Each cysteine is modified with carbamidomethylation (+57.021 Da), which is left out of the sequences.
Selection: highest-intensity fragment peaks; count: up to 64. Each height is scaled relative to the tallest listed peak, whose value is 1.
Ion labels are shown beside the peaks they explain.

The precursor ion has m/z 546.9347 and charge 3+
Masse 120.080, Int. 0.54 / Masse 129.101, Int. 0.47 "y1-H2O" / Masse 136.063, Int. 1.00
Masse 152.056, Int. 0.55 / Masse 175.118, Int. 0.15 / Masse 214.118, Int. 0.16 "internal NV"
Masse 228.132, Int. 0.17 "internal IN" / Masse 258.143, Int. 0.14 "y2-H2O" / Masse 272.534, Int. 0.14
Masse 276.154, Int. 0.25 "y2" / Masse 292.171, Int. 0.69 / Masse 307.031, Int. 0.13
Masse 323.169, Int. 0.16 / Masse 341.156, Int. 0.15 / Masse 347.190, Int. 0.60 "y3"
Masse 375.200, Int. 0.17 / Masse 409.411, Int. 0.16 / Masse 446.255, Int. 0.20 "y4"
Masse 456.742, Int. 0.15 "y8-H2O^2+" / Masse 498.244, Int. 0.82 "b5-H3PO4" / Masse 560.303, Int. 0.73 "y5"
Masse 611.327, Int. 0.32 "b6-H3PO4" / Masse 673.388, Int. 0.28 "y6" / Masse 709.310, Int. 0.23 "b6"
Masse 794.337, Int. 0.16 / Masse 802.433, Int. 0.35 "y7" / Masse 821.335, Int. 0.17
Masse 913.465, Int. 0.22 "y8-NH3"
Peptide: KGGS[+79.9663]WIQEINVAEK (confidence 99%)
Monoisotopic mass: 1637.7814 Da; Explained intensity: 55%; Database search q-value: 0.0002; Protein: DNA-dependent protein kinase catalytic subunit (PRKDC, P78527); Location: 4023-4036; Residues the ladder does not order: K1-I6, E13-K14

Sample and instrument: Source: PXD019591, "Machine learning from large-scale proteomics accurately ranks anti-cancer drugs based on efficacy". The sample was taken from Homo sapiens. Recorded for this sample: material: cancer cell line. The digest was prepared with trypsin. The instrument in this experiment was Q Exactive Plus.